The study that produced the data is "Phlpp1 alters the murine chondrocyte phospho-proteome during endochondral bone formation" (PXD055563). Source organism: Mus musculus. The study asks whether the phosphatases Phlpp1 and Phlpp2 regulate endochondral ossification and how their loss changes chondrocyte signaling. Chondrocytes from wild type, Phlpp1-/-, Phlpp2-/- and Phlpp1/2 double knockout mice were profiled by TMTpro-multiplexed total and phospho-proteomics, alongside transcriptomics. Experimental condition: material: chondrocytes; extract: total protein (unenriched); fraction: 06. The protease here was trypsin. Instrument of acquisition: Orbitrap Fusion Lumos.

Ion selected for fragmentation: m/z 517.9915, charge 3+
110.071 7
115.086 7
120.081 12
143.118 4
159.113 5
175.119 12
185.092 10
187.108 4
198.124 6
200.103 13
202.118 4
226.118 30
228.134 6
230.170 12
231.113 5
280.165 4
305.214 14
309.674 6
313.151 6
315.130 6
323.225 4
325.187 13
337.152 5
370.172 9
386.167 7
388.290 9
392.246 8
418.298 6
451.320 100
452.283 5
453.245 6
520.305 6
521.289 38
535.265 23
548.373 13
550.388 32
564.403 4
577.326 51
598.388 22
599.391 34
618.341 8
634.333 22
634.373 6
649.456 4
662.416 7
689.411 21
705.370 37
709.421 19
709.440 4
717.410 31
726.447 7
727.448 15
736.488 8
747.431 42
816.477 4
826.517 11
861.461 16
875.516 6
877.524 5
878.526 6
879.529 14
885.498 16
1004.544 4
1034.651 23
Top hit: [TMTpro]-SEPVVSVVK[TMTpro] (almost certain, 99%)
Theoretical neutral mass: 1550.9529 Da
Share of listed intensity explained: 32%
Bonds covered: 8 of 8
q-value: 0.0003
From protein: Cytoskeleton-associated protein 2 (Ckap2, Q3V1H1)
Location: 290-298
Species: Mus musculus
Order not fixed by the main ion series: none
Marked peaks: tag ion at 305.214, b1 at 392.246, y1 at 451.320, b2 at 521.289, y2 at 550.388, b3 at 618.341, y3 at 649.456, a4 at 689.411, b4 at 717.410, y4 at 736.488, b5 at 816.477, b6-H2O at 885.498